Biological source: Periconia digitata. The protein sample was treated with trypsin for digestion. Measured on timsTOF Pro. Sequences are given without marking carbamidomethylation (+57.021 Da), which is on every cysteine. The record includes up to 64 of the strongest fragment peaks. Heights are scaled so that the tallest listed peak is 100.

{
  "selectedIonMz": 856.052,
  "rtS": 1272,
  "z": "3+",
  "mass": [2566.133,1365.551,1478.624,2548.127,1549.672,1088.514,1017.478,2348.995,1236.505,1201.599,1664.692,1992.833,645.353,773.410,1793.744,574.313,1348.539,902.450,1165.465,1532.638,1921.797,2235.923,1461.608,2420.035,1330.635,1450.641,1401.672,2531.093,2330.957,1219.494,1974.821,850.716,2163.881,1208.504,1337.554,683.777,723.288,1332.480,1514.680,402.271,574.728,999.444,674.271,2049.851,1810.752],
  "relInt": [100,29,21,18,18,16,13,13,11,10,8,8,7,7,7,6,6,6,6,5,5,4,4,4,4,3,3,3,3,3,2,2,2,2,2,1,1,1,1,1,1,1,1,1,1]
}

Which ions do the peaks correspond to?
402.271 -> y4 | 574.313 -> y6 | 645.353 -> y7 | 773.410 -> y8 | 902.450 -> y9 | 1017.478 -> y10 | 1088.514 -> y11 | 1201.599 -> y12 | 1330.635 -> y13 | 1401.672 -> y14 | 1165.465 -> b12 | 1236.505 -> b13 | 1365.551 -> b14 | 1478.624 -> b15 | 1549.672 -> b16 | 1664.692 -> b17 | 1793.744 -> b18 | 1921.797 -> b19 | 1992.833 -> b20 | 2049.851 -> b21 | 2235.923 -> b23 | 2348.995 -> b24 | 2420.035 -> b25 | 574.728 -> b12-NH3 2+ | 1219.494 -> b13-NH3 | 674.271 -> b14-H2O 2+ | 1461.608 -> b15-NH3 | 1532.638 -> b16-NH3 | 1974.821 -> b20-H2O | 1208.504 -> a13 | 1337.554 -> a14 | 1450.641 -> a15 | 2566.133 -> p

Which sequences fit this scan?
QAAHGWGGNDGNAELADEQAGDAIAK (confidence 0.99)

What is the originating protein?
Hyaluronan/mRNA-binding protein domain-containing protein (PDIGIT_LOCUS6114, A0A9W4XIP1), residues 127 to 152.

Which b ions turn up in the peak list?
b12, b13, b14, b15, b16, b17, b18, b19, b20, b21, b23, b24 and b25.

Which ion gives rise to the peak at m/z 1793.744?
For m/z 1793.744, the assignment is b18: the first 18 residues (QAAHGWGGNDGNAELADE), charge 1+.